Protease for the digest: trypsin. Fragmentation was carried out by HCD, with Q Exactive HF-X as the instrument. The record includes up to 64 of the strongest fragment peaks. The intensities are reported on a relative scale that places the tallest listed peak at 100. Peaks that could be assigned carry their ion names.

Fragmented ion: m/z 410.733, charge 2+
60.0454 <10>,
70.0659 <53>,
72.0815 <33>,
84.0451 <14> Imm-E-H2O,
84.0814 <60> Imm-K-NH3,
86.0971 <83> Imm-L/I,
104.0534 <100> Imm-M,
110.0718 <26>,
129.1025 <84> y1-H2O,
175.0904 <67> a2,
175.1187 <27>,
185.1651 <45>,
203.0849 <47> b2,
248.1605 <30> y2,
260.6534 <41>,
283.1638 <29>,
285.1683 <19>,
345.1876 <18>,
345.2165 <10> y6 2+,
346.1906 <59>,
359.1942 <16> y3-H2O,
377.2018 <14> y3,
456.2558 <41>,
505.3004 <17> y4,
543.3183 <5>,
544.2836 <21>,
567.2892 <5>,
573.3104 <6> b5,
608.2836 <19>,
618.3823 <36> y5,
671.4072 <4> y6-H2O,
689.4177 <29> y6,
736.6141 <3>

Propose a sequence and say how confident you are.
1. MALKETK [99%]